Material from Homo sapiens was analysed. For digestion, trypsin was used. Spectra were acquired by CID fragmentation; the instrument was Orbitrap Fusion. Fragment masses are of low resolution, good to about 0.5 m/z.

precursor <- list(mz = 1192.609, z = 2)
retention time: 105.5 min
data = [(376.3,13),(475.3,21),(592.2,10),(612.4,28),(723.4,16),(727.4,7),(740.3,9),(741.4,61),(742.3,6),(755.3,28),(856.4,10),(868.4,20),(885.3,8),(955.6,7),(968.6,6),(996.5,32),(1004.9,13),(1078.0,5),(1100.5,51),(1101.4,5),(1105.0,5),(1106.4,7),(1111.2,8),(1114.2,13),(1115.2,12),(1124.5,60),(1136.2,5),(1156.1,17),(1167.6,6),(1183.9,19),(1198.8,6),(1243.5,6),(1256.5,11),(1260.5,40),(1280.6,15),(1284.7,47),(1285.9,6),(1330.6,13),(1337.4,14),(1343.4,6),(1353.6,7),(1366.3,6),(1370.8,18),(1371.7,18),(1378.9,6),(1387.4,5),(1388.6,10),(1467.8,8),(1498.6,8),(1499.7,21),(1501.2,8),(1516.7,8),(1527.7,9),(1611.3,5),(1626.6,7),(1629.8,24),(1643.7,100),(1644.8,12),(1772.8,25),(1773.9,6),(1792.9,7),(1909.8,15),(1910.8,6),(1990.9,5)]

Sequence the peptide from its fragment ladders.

Precursor m/z 1192.609 at 2+ works out to 2383.203 Da neutral mass.

y ladder, starting at 19.018 for water plus a proton, read from the C-terminus:
y1 376.3: +357.3 = K(+229.16)
y2 475.3: +99.0 = V
y3 612.4: +137.1 = H
y4 741.4: +129.0 = E
y5 856.4: +115.0 = D
y7 1100.5: +244.1 = a gap consistent with D + E, or F + P, or L/I + M, or M(+15.99) + P
y8 1260.5: +160.0 = C(+57.02)
y9 1388.6: +128.1 = Q
y10 1516.7: +128.1 = Q
y11 1629.8: +113.1 = L/I
y12 1792.9: +163.1 = Y
Beyond the last y ion, up to the whole peptide (MH+): 591.3 = a gap (residues unknown)

b ions in order from the N-terminus, measured from a proton (1.007):
b? 592.2: +591.2 = a gap (residues unknown)
b? 755.3: +163.1 = Y
b? 868.4: +113.1 = L/I
b? 996.5: +128.1 = Q
b? 1124.5: +128.0 = Q
b? 1284.7: +160.2 = C(+57.02)
b? 1643.7: +359.0 = a gap (residues unknown)
b? 1772.8: +129.1 = E
b? 1909.8: +137.0 = H
How far from the last b ion to MH+ minus water? 456.4 = a gap consistent with K(+229.16) + V

From these steps alone: <gap 591.2>YLQQC(cam)<gap 244.1>DEHVK(tmt). Leu and Ile weigh the same, so both are written L.

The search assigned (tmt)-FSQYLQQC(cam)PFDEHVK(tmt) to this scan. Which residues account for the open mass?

591.2 = (tmt)-FSQ (calculated 591.322)
244.1 = PF (calculated 244.121)
Calculated mass 2383.204 Da; observed 2383.203 Da.

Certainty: firm, 99%
Matched peaks: 376.3: y1+; 475.3: y2+; 592.2: b3+; 612.4: y3+; 723.4: y4-H2O+; 727.4: a4+; 741.4: y4+; 742.3: y4+ isotope; 755.3: b4+; 856.4: y5+; 868.4: b5+; 955.6: b13++; 968.6: a6+; 996.5: b6+; 1004.9: b14++ or y14++; 1100.5: y7+; 1101.4: y7+ isotope; 1124.5: b7+; 1183.9: p-H2O++; 1243.5: y8-NH3+; 1260.5: y8+; 1284.7: b8+; 1353.6: a9+; 1388.6: y9+; 1498.6: y10-H2O+; 1499.7: y10-NH3+; 1516.7: y10+; 1626.6: b11-NH3+; 1629.8: y11+; 1643.7: b11+; 1644.8: b11+ isotope; 1772.8: b12+; 1773.9: b12+ isotope; 1792.9: y12+; 1909.8: b13+; 1910.8: b13+ isotope